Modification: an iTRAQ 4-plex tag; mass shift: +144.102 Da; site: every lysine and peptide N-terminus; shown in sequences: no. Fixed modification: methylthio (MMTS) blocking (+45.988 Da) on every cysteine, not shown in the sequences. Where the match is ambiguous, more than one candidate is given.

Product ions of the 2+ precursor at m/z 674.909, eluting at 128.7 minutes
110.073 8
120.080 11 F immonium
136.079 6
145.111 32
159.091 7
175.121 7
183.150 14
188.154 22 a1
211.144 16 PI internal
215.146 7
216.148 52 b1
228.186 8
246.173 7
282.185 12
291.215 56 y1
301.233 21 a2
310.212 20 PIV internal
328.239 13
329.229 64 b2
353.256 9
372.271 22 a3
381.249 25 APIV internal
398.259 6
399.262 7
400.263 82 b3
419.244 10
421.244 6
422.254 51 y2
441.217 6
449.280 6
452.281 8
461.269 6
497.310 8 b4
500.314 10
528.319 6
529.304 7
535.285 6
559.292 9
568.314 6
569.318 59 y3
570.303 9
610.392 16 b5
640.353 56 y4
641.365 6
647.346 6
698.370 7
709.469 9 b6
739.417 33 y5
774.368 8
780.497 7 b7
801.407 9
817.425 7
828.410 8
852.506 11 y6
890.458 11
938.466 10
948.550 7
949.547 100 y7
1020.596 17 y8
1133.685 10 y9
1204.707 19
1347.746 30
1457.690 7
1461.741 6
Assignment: ALAPIVAFMK - firm, 99%
Chemical formula: C59[13C]6H109N13[15N]2O13S
Calculated mass: 1347.8192 Da
Explained intensity: 67%
Bond coverage: 9 of 9
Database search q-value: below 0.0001
Measured neutral mass: 1347.803 Da
Stretches of unproven order: none

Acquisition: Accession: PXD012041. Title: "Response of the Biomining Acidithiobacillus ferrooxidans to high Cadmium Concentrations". The sample was obtained from Acidithiobacillus ferrooxidans ATCC 53993. Sample details: strain: ATCC 53993; material: cells; itraq mix: control (114), adapted to 100 mM CdSO4 (115), 60 min shock in 75 mM CdSO4 (116). Protease for the digest: trypsin. Instrument for these spectra: TripleTOF 5600.